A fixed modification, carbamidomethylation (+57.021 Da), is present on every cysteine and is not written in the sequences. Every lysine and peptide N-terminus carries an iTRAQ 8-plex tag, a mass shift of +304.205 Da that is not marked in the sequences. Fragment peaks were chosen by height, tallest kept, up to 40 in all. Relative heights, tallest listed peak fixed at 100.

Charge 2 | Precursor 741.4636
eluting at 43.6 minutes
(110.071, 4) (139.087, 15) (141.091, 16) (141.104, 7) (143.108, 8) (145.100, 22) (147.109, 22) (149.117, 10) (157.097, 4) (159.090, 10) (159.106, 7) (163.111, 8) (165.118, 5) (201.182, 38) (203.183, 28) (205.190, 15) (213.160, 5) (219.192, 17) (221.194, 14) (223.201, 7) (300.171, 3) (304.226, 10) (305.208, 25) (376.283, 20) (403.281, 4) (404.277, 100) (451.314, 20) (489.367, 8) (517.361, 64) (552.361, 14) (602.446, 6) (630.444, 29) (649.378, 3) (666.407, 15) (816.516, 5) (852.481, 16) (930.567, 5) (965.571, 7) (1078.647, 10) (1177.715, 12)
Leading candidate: VIIWNTK (confident)
Theoretical neutral mass: 1480.9227 Da | Precursor error: -6.8 ppm | Intensity explained: 56% | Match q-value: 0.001 | Order taken from the database: none
Annotated peaks: 404.277 b1, 517.361 b2, 630.444 b3, 305.208 whole tag, 376.283 a1, 451.314 y1, 852.481 y4, 666.407 y3, 552.361 y2, 159.090 imm(W), 1078.647 y6, 489.367 a2, 965.571 y5, 602.446 a3, 930.567 b5, 816.516 b4, 649.378 y3-17

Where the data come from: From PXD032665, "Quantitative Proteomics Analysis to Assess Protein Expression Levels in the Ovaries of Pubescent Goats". Source organism: Capra hircus. Conditions of this sample: strain: Anhui white goat; material: ovary; itraq mix: prepubertal and pubertal ovaries. Protein digestion was performed with trypsin. Instrument | Q Exactive HF.